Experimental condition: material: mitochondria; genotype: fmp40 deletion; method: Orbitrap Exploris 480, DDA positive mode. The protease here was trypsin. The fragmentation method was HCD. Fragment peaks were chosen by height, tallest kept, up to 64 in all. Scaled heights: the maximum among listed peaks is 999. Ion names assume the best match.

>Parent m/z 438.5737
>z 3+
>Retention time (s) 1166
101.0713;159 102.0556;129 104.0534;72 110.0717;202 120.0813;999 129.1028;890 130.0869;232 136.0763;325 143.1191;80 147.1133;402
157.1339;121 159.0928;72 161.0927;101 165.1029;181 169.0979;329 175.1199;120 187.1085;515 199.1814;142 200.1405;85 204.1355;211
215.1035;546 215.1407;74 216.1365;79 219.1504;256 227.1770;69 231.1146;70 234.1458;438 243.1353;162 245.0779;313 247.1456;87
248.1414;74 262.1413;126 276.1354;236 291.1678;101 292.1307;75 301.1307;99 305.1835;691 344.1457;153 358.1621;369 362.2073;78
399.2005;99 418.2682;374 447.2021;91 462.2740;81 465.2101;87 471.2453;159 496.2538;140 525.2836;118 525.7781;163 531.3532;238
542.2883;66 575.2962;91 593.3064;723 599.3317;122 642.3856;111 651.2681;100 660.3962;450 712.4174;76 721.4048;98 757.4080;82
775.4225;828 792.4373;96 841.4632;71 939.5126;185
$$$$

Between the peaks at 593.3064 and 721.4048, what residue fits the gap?
The gap equals 128.0984 and corresponds to lysine (K), which has a residue mass of 128.0950.

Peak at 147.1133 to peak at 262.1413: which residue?
The peaks are 115.0280 apart, matching aspartate (D) with residue mass 115.0269.

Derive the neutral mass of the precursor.
Neutral mass = 3 × (m/z − 1.00728) = 1312.699 Da.

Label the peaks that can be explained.
147.1133 y1 +K; 262.1413 y2 +D; 399.2005 y3 +H; 496.2538 y4 +P; 792.4373 y7 +AKP; 939.5126 y8 +F; 247.1456 b2 +VF; 593.3064 b5 +QFA; 721.4048 b6 +K; 129.1028 y1-H2O; 130.0869 y1-NH3; 525.2836 y9-H2O²⁺; 525.7781 y9-NH3²⁺; 575.2962 b5-H2O; 219.1504 a2; 447.2021 PPHD internal; 101.0713 Imm-Q; 110.0717 Imm-H; 120.0813 Imm-F

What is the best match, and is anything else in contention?
VFQFAKPPHDK - confident
Probably mixed in: VDELIASK [z=2] - 215.1035 b2; 234.1458 y2; 305.1835 y3; 344.1457 b3; 418.2682 y4; 531.3532 y5; 660.3962 y6; 775.4225 y7